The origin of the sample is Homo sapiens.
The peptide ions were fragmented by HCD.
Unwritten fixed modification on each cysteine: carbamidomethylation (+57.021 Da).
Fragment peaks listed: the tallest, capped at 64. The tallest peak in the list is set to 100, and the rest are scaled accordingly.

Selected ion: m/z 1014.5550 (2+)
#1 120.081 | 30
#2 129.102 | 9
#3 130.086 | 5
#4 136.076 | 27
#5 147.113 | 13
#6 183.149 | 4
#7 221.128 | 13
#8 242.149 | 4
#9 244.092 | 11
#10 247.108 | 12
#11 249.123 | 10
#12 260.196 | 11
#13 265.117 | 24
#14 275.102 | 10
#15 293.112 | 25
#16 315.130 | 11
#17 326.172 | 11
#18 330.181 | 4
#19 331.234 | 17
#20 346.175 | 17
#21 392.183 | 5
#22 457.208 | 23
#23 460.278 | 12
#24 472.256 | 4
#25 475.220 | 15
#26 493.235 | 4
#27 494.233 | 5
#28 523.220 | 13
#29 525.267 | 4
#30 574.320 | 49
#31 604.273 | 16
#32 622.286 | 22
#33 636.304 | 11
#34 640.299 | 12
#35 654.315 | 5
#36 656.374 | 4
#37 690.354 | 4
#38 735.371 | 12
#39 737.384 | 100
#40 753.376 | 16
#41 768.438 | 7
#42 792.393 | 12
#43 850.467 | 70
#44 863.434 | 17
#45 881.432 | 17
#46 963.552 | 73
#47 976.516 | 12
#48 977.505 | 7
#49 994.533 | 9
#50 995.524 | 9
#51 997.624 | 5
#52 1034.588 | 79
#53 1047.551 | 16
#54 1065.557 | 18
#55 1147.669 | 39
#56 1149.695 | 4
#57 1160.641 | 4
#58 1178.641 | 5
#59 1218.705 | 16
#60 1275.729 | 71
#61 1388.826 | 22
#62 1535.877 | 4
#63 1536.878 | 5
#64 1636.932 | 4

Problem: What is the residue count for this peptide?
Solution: 18 residues long.

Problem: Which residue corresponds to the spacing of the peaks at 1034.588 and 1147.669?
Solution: The separation is 113.081, consistent with leucine or isoleucine (L/I) at residue mass 113.084.

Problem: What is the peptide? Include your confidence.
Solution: EYVTFLGALALIYNEALK, near certain

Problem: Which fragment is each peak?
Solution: {"147.113": "y1", "260.196": "y2", "331.234": "y3", "460.278": "y4", "574.320": "y5", "737.384": "y6", "850.467": "y7", "963.552": "y8", "1034.588": "y9", "1147.669": "y10", "1218.705": "y11", "1275.729": "y12", "1388.826": "y13", "1535.877": "y14", "768.438": "y14^2", "1636.932": "y15", "293.112": "b2", "392.183": "b3", "493.235": "b4", "640.299": "b5", "753.376": "b6", "881.432": "b8", "994.533": "b9", "1065.557": "b10", "1178.641": "b11", "129.102": "y1-H2O", "130.086": "y1-NH3", "275.102": "b2-H2O", "475.220": "b4-H2O", "622.286": "b5-H2O", "735.371": "b6-H2O", "792.393": "b7-H2O", "863.434": "b8-H2O", "976.516": "b9-H2O", "1047.551": "b10-H2O", "1160.641": "b11-H2O", "265.117": "a2", "221.128": "TF-CO internal", "242.149": "LGA internal", "244.092": "NE internal", "249.123": "TF internal", "315.130": "NEA internal", "120.081": "F immonium", "136.076": "Y immonium", "1536.878": "y14 iso1"}